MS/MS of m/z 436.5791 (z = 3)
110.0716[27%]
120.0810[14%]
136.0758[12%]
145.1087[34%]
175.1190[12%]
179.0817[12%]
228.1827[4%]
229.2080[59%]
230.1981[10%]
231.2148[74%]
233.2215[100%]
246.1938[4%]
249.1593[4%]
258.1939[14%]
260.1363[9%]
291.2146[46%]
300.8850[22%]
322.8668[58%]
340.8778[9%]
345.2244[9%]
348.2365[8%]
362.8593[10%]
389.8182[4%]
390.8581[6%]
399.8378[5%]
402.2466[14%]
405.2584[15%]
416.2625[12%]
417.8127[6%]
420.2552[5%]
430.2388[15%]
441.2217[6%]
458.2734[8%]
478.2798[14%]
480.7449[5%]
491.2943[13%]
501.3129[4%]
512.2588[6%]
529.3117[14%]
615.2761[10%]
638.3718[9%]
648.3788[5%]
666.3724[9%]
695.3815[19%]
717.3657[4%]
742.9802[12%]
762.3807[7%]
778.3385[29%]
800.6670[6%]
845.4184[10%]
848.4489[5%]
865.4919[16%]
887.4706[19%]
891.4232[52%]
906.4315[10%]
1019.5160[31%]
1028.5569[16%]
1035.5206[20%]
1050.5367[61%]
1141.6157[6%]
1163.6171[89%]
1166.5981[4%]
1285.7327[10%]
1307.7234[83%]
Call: no confident match

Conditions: The sample was prepared from Neisseria gonorrhoeae. Cells grown 20 h on GC agar, lysed in urea/SDS with sonication, reduced, alkylated, acetone-precipitated, trypsin-digested, iTRAQ 4plex labelled and pooled; high-pH RP fractionation into 12 fractions; nano-LC C18 on Q Exactive. Sample details: material: cells; medium: GC agar; time: 20 h growth; extract: whole-cell lysate, tryptic peptides; itraq channels: reference strain ATCC 49226 (114) and three cephalosporin-resistant clinical isolates (115, 116, 117). Proteins were proteolysed with trypsin. Run on Q Exactive.